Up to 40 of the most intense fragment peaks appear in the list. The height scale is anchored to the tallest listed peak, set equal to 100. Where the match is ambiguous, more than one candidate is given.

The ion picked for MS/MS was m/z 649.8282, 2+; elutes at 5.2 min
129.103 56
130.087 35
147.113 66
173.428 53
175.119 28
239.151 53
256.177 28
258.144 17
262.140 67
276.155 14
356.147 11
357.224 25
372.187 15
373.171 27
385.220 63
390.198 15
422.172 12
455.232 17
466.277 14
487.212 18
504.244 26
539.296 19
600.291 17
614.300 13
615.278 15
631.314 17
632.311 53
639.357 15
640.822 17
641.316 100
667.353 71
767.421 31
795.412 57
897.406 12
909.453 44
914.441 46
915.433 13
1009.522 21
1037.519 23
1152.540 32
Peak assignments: y1+ 147.11, y2+ 262.14, y3+ 390.20, y4+ 504.24, y8+ 914.44, y10++ 600.29, b2+ 256.18, b3+ 385.22, b5+ 539.30, b6+ 667.35, b7+ 795.41, b8+ 909.45, b8++ 455.23, b9+ 1037.52, b10+ 1152.54, y1-H2O+ 129.10, y1-NH3+ 130.09, y3-H2O+ 372.19, y3-NH3+ 373.17, y4-NH3+ 487.21, y5-NH3+ 615.28, y8-NH3+ 897.41, b2-NH3+ 239.15, a3+ 357.22, a6+ 639.36, a7+ 767.42, a9+ 1009.52, p-H2O++ 640.82, p-NH3++ 641.32
Best match: VREPGQQNQDK
Confidence: 0.99
Chemical formula: C52H87N19O20
Theoretical neutral mass: 1297.6375 Da
Mass error: +3.4 ppm
Matched intensity: 81%
Backbone bonds with an ion: 9 of 10
Neutral mass: 1297.642 Da
Order not fixed by the main ion series: P4-G5

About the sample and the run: The material is from Arabidopsis thaliana. Experimental condition: strain: T87 cell line; material: cultured cells; genotype: stably expressing 3xFLAG-10xHis-NRPE1 and GFP; extract: anti-FLAG affinity purified Pol V complex; medium: JPL3 medium. Protein cleavage by trypsin. Acquired on Q Exactive with HCD.